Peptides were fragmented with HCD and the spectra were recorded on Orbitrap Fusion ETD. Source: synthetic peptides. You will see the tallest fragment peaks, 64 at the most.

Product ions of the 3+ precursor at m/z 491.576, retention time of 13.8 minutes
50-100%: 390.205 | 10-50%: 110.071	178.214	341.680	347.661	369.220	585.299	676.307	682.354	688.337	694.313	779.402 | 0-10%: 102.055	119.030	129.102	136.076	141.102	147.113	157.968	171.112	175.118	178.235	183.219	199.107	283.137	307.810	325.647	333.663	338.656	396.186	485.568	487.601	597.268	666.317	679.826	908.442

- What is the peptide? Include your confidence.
  PTAGHTEPPSEPPR (prob. 99%)

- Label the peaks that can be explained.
  175.118 [y1] | 369.220 [y3] | 585.299 [y5] | 682.354 [y6] | 341.680 [y6(2+)] | 779.402 [y7] | 390.205 [y7(2+)] | 908.442 [y8] | 688.337 [y13(2+)] | 199.107 [b2] | 283.137 [b6(2+)] | 694.313 [b7] | 347.661 [b7(2+)] | 396.186 [b8(2+)] | 679.826 [y13-NH3(2+)] | 676.307 [b7-H2O] | 338.656 [b7-H2O(2+)] | 171.112 [a2] | 666.317 [a7] | 485.568 [prec-H2O(3+)] | 102.055 [Imm-E] | 110.071 [Imm-H]